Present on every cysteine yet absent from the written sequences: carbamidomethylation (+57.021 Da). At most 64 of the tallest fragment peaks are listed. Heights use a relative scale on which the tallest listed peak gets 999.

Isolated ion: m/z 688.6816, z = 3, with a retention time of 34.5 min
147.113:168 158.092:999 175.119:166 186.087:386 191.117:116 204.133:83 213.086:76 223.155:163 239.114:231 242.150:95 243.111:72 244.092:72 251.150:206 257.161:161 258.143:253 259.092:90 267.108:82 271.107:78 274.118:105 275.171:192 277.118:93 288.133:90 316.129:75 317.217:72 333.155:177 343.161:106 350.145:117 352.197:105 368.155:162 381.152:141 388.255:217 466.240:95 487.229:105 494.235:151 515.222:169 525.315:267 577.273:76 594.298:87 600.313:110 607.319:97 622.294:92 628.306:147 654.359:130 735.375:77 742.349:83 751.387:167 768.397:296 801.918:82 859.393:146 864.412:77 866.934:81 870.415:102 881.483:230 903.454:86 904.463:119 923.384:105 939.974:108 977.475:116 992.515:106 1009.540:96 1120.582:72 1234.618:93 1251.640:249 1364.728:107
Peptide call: NAFETHINQQLNEHLQK
Posterior probability: 99%
Not ruled out: none close
Chemical formula: C89H138N28O29 | Intensity explained: 68% | Protein match: Helicase (Z5899, A0A9Q6ZU62) | Location: 865-881 | Species: Escherichia coli | Order not shown by the fragments: N1-A2, T5-H6, N8-Q9
Annotation:
y1	147.113
a2	158.092
b2	186.087
internal HI-CO	223.155
internal TH	239.114
internal QL	242.150
internal NE	244.092
internal HI	251.150
y2-H2O	257.161
y2-NH3	258.143
internal EH	267.108
y2	275.171
internal FE	277.118
b3-NH3	316.129
b3	333.155
internal ETH-H2O	350.145
internal THI	352.197
internal ETH	368.155
internal NEH	381.152
y3	388.255
internal THIN	466.240
internal LNEH	494.235
internal FETH	515.222
y4	525.315
y5	654.359
y6	768.397
y13(2+)	801.918
y7	881.483
y15(2+)	939.974
y8-NH3	992.515
y8	1009.540
y9-NH3	1120.582
y10-NH3	1234.618
y10	1251.640
y11	1364.728

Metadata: This sample is of Escherichia coli origin. The protease here was trypsin. The mass spectrometer used was Q Exactive, with HCD as the fragmentation method.